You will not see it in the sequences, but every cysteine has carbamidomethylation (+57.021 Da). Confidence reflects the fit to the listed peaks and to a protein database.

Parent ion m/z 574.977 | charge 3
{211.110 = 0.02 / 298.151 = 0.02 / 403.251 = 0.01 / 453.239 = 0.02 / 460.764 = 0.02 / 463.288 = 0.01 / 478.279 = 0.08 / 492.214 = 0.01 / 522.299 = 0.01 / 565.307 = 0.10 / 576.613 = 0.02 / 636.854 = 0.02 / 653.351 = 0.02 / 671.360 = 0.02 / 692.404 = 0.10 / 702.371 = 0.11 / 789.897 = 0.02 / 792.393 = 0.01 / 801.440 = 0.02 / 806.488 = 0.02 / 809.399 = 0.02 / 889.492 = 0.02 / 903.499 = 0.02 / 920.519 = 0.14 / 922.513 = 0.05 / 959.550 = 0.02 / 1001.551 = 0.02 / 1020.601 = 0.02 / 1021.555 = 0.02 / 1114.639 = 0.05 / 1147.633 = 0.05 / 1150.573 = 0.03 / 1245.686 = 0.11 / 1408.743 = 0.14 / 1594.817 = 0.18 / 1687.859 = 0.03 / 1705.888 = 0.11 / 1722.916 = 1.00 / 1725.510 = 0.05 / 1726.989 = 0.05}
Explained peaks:
y4 565.31
y5 +H 702.37
y6 +V 801.44
y8 +SI 1001.55
y9 +I 1114.64
y10 +M 1245.69
y11 +Y 1408.74
y12 +W 1594.82
b6 809.40
b8 +IV 1021.56
b2-NH3 298.15
b7-NH3(2+) 453.24
prec 1722.92
Likeliest peptide: KWYMISIVHIYNR (confidence 99%)
Calculated mass: 1721.9076 Da
Cleavages seen: 9 of 12
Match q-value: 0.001

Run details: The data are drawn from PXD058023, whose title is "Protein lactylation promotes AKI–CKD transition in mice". This sample is of Mus musculus origin. Conditions of this sample: material: kidney. Cleaved with trypsin. The experiment used timsTOF Pro as its mass spectrometer. Note that fragments of known charge are reported as if singly charged.